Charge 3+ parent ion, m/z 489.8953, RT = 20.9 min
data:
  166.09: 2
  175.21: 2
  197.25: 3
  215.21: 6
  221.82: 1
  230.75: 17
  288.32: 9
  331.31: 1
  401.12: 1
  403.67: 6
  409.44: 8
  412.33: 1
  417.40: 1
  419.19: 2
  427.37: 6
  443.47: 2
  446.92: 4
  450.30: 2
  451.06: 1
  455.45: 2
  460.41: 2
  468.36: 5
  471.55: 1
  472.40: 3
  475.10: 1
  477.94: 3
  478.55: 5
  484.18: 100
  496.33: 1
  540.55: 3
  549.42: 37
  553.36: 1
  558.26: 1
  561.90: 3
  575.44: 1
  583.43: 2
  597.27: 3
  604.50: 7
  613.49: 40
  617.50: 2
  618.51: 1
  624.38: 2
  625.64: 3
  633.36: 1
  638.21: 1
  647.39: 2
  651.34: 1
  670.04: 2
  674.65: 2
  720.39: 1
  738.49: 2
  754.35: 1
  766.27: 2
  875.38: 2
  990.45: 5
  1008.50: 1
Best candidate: EIKDEYDDERR [high]
Stretches of unproven order: D4-E5, Y6-D7, D8-E9
Peak annotations:
- 166.09: y2²⁺
- 175.21: y1
- 215.21: a2
- 230.75: y3²⁺ or y5³⁺
- 288.32: y4²⁺
- 409.44: y9³⁺
- 427.37: y6²⁺
- 468.36: b4-H2O
- 484.18: precursor-H2O³⁺
- 549.42: y8²⁺
- 597.27: b5-H2O
- 613.49: y9²⁺
- 647.39: b10²⁺
- 670.04: y10²⁺
- 990.45: b8-H2O

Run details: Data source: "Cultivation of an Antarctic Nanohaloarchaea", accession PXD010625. Experimental condition: run type: fraction series; organism: Candidatus Nanohaloarchaeum antarcticus with Halorubrum lacusprofundi (enrichment co-culture); material: cells (whole cell protein extract); extract: SDS-PAGE gel slice, in-gel trypsin digest; fraction: gel slice 95-175 kDa. Digestion: trypsin. Instrument of acquisition: Orbitrap Fusion Lumos. MS2 resolution: low (0.5 m/z tolerance).